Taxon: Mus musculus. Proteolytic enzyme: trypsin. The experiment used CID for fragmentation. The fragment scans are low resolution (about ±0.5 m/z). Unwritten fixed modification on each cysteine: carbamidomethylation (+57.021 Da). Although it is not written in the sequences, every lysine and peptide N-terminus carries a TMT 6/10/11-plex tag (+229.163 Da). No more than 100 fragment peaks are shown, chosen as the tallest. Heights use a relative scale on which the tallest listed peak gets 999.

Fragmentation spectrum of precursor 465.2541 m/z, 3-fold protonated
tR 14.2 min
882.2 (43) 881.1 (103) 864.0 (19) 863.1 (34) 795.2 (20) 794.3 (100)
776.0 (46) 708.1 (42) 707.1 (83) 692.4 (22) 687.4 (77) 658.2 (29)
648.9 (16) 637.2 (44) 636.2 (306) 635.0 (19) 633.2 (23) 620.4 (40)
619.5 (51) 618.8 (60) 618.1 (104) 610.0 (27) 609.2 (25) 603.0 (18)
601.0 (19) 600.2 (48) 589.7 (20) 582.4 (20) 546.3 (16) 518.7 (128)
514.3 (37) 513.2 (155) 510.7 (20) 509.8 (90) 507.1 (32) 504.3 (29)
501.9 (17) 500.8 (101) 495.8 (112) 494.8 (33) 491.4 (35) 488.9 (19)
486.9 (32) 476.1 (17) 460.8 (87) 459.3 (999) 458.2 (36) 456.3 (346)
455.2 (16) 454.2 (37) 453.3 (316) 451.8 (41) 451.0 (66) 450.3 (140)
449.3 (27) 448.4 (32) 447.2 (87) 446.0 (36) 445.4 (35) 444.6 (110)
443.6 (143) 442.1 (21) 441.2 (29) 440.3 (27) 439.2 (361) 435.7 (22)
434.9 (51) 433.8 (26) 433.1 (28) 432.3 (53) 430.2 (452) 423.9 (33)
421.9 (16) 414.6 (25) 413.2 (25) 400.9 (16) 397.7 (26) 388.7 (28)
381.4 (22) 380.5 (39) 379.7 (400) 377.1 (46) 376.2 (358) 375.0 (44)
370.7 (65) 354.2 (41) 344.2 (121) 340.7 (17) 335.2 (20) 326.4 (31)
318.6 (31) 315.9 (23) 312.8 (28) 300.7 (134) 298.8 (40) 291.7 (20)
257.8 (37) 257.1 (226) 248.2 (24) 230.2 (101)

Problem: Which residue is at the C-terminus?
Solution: Lysine (K)

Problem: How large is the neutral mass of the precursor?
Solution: (m/z − 1.00728) × 3 = 1392.740 Da.

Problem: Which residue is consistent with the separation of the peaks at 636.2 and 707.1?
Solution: Gap of 70.9 observed, consistent with residue mass 71.0 for alanine (A).

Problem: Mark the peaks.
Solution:
376.2: y1 +K
513.2: y2 +H
257.1: y2++
600.2: y3 +S
300.7: y3++
344.2: y4++ +S
379.7: y5++ +A
507.1: b2 +YN
636.2: b3 +E
707.1: b4 +A
794.3: b5 +S
509.8: b7++ +SH
500.8: b7-H2O++
459.3: p-H2O+++
377.1: y1 iso1
514.3: y2 iso1
601.0: y3 iso1
637.2: b3 iso1
708.1: b4 iso1
795.2: b5 iso1

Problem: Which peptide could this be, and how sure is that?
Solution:
1. YNEASSHK (99%)

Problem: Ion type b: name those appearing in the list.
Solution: b2, b3, b4, b5 and b7.